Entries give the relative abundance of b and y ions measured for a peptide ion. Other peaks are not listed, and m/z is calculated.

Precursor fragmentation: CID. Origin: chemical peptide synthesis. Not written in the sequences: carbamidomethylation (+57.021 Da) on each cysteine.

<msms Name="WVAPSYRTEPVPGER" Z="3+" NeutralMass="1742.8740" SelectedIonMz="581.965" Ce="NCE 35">
<mz>175.119 181.095 229.622 279.156 286.155 304.162 327.682 357.192 361.183 392.203 442.727 454.245 458.236 481.248 520.778 541.277 545.769 557.304 602.309 643.830 654.357 692.356 694.352 704.340 720.867 729.870 779.405 783.400 785.388 860.441 884.447 961.489 1040.548 1090.532 1187.584 1286.653</mz>
<intensity>1 1 1 1 10 1 2 5 1 1 1 1 4 1 1 1 5 1 1 2 6 1 42 1 1 100 9 1 1 1 1 1 1 1 1 1</intensity>
<label>"y1" "y3^2+" "y4^2+" "y5^2+" "b2" "y2" "y6^2+" "b3" "y3" "y7^2+" "y8^2+" "b4" "y4" "b8^2+" "y9^2+" "b5" "b9^2+" "y5" "y10^2+" "b11^2+" "y6" "b12^2+" "y12^2+" "b6" "b13^2+" "y13^2+" "y14^2+" "y7" "b14^2+" "b7" "y8" "b8" "y9" "b9" "b10" "b11"</label>
</msms>

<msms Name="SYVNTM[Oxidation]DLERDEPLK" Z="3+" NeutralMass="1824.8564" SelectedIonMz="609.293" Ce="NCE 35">
<mz>179.128 251.103 260.197 301.163 350.171 357.250 379.214 443.735 464.214 486.292 500.277 557.791 565.262 613.280 631.308 670.793 681.832 712.297 735.314 738.854 757.420 783.841 788.388 827.324 840.383 869.919 886.463 940.408 999.547 1069.451 1225.552 1340.579</mz>
<intensity>1 11 1 1 4 1 1 1 1 1 2 2 1 1 3 1 8 1 1 44 1 1 100 1 1 1 1 1 1 1 1 1</intensity>
<label>"y3^2+" "b2" "y2" "y5^2+" "b3" "y3" "y6^2+" "y7^2+" "b4" "y4" "y8^2+" "y9^2+" "b5" "b10^2+" "y10^2+" "b11^2+" "y11^2+" "b6" "b12^2+" "y12^2+" "y6" "b13^2+" "y13^2+" "b7" "b14^2+" "y14^2+" "y7" "b8" "y8" "b9" "b10" "b11"</label>
</msms>

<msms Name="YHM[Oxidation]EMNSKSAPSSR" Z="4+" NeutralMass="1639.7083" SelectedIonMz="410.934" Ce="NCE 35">
<mz>131.579 151.068 175.095 175.119 223.622 224.586 259.140 262.151 289.107 301.130 349.183 354.628 355.510 366.704 375.488 398.524 399.167 411.649 431.518 446.236 447.536 448.165 455.165 460.529 467.241 493.222 517.273 519.213 562.729 577.208 597.283 598.247 604.305 646.774 670.800 690.290 708.248 822.291 909.323</mz>
<intensity>1 1 3 3 46 2 1 11 9 6 100 53 9 14 5 5 45 1 7 24 7 4 7 5 75 9 5 9 9 27 1 78 5 1 1 1 5 1 2</intensity>
<label>"y2^2+" "b2^2+" "y3^2+" "y1" "y4^2+" "b3^2+" "y5^2+" "y2" "b4^2+" "b2" "y3" "b5^2+" "y10^3+" "y7^2+" "b9^3+" "y11^3+" "b10^3+" "b6^2+" "b11^3+" "y4" "y12^3+" "b3" "b7^2+" "b12^3+" "y9^2+" "y13^3+" "y5" "b8^2+" "b9^2+" "b4" "y11^2+" "b10^2+" "y6" "b11^2+" "y12^2+" "b12^2+" "b5" "b6" "b7"</label>
</msms>

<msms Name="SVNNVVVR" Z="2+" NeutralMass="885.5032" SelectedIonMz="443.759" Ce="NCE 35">
<mz>175.119 187.108 274.187 293.687 301.151 350.709 373.256 400.243 415.194 472.324 514.262 586.367 613.330 700.410 712.399 799.478</mz>
<intensity>13 23 18 1 3 21 51 5 7 10 22 12 6 100 8 1</intensity>
<label>"y1" "b2" "y2" "y5^2+" "b3" "y6^2+" "y3" "y7^2+" "b4" "y4" "b5" "y5" "b6" "y6" "b7" "y7"</label>
</msms>

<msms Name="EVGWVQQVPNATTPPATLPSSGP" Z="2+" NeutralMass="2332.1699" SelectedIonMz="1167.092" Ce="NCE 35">
<mz>444.209 472.219 557.293 571.287 658.341 699.346 826.430 827.405 923.483 926.473 1023.526 1024.531 1137.569 1196.616 1208.606 1309.654 1310.659 1407.711 1410.701 1506.780 1604.807 1634.838 1675.844 1762.897 1776.891 1889.976 1987.028</mz>
<intensity>36 1 5 6 5 4 3 12 32 100 2 2 6 1 5 1 2 20 7 2 1 1 1 1 1 6 1</intensity>
<label>"y5" "b4" "y6" "b5" "y7" "b6" "y9" "b7" "y10" "b8" "b9" "y11" "b10" "y13" "b11" "b12" "y14" "y15" "b13" "y16" "b15" "y17" "b16" "y18" "b17" "b18" "b19"</label>
</msms>

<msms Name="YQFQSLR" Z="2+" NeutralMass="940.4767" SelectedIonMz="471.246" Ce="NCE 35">
<mz>175.119 252.150 288.203 292.129 325.685 375.235 389.714 439.198 503.294 567.256 650.362 654.288 767.372 778.421</mz>
<intensity>2 1 2 41 1 9 3 6 13 2 100 1 1 2</intensity>
<label>"y1" "y4^2+" "y2" "b2" "y5^2+" "y3" "y6^2+" "b3" "y4" "b4" "y5" "b5" "b6" "y6"</label>
</msms>

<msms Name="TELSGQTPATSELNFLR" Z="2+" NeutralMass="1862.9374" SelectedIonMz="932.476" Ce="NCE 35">
<mz>288.203 344.182 431.214 435.271 488.235 490.264 549.314 574.309 616.294 624.833 662.398 717.341 717.373 760.889 791.441 814.394 817.431 878.473 885.431 979.521 986.479 1050.558 1073.511 1147.611 1202.554 1248.658 1315.638 1376.717 1429.681 1433.738 1520.770 1576.749 1633.854 1689.833</mz>
<intensity>2 2 2 5 2 1 8 9 4 2 7 16 16 8 10 1 17 17 4 13 3 4 2 100 2 29 3 4 2 7 3 1 1 2</intensity>
<label>"y2" "b3" "b4" "y3" "b5" "y8^2+" "y4" "y10^2+" "b6" "y11^2+" "y5" "b7" "y13^2+" "y14^2+" "y6" "b8" "y15^2+" "y7" "b9" "y8" "b10" "y9" "b11" "y10" "b12" "y11" "b13" "y12" "b14" "y13" "y14" "b15" "y15" "b16"</label>
</msms>

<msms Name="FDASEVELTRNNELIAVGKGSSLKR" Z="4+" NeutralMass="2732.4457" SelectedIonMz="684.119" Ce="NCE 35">
<mz>197.459 216.466 252.169 259.164 263.103 278.171 303.214 311.194 324.195 334.140 372.568 388.243 410.263 416.754 421.172 453.277 466.288 491.291 503.330 550.214 558.348 574.783 590.362 614.890 615.022 647.383 649.283 688.826 695.731 696.364 744.382 753.347 775.478 778.325 793.455 811.087 832.500 853.785 866.431 871.505 891.409 901.950 922.029 931.568 951.484 978.571 992.457 1002.605 1043.092 1072.553 1092.627 1115.690 1157.148 1159.585 1216.127 1228.774 1236.182 1262.601 1293.696 1376.644 1471.859 1505.687 1618.771 1731.855 1802.892</mz>
<intensity>1 1 1 1 69 1 1 1 3 19 1 2 1 3 6 1 8 2 3 9 13 5 5 41 41 19 10 1 100 60 5 12 5 6 26 6 9 2 33 3 8 3 1 3 1 1 3 4 1 1 1 1 1 1 1 1 1 1 1 1 1 1 1 1 1</intensity>
<label>"y5^3+" "y6^3+" "y4^2+" "y7^3+" "b2" "y8^3+" "y2" "y9^3+" "y6^2+" "b3" "y11^3+" "y7^2+" "y12^3+" "y8^2+" "b4" "y13^3+" "y9^2+" "y14^3+" "y4" "b5" "y11^2+" "b10^2+" "y5" "y12^2+" "y17^3+" "y6" "b6" "b12^2+" "y19^3+" "b19^3+" "b21^3+" "b13^2+" "y7" "b7" "y15^2+" "b23^3+" "y8" "b24^3+" "b15^2+" "y16^2+" "b8" "b16^2+" "y17^2+" "y9" "b17^2+" "y18^2+" "b9" "y10" "y19^2+" "b20^2+" "y20^2+" "y11" "y21^2+" "b22^2+" "b23^2+" "y12" "y23^2+" "b11" "y24^2+" "b12" "y14" "b13" "b14" "b15" "b16"</label>
</msms>